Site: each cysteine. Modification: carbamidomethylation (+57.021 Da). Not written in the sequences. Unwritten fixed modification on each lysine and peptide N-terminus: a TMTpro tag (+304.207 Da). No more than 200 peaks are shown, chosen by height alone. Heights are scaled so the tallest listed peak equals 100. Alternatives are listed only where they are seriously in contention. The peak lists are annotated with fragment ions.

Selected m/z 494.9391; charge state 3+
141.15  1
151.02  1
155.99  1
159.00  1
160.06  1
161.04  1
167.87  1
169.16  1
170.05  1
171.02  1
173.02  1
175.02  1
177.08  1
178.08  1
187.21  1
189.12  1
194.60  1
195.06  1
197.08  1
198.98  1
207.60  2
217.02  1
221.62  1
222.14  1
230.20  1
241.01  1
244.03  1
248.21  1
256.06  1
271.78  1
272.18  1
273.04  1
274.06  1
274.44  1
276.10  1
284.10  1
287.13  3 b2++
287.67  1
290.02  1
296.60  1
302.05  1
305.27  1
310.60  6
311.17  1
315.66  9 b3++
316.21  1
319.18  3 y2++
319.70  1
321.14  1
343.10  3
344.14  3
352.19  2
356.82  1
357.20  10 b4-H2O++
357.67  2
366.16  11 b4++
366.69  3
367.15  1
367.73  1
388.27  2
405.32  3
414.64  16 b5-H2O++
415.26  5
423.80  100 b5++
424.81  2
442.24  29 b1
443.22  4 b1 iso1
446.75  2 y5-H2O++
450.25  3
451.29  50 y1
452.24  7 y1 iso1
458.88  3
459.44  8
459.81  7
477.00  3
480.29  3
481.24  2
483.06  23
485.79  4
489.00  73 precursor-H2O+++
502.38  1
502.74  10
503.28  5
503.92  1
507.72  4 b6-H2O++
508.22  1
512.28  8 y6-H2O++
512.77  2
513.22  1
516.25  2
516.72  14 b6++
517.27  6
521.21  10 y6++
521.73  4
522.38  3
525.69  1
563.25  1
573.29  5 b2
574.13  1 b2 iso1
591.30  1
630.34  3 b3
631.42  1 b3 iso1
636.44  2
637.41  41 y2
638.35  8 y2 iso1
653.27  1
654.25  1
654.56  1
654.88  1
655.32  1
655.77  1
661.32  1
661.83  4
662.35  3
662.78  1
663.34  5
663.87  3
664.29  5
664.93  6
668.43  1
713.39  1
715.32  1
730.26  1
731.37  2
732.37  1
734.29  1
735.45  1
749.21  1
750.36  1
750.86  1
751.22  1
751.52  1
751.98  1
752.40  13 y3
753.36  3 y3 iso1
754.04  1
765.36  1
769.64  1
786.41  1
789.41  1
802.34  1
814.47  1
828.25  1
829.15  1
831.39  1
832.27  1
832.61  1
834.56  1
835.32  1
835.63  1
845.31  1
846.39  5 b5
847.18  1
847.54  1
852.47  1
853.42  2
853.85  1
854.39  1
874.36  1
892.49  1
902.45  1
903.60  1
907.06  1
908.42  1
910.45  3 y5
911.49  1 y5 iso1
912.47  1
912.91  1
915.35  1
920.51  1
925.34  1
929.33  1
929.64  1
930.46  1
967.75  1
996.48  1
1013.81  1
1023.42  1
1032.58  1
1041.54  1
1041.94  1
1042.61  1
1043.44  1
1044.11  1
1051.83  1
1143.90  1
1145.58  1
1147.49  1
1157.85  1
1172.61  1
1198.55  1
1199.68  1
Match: HMGTDWK, probability 0.99
PTMs: only the fixed ones
Formula: C54[13C]14H105N13[15N]4O17S
Theoretical neutral mass: 1481.7946 Da
Explained intensity: 69%
Cleavages seen: 6 of 6
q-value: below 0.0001
Source protein: Chaperone protein DnaK (dnaK, A0ABY3WCL9)
Position in protein: 72-78
Measured neutral mass: 1481.795 Da

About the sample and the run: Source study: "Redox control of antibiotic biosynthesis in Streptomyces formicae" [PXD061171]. Species sampled: Streptomyces formicae. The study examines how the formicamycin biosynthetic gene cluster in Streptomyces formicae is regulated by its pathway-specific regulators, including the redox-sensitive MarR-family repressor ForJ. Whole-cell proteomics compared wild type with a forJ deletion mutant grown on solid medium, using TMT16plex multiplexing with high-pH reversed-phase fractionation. The sample: material: whole-cell biomass; medium: SFM agar; time: 5 days growth. Proteins were cut into peptides with trypsin. Mass spectrometer: Orbitrap Eclipse. Fragmentation method: CID. Low-resolution MS/MS; allow 0.5 m/z on fragment masses.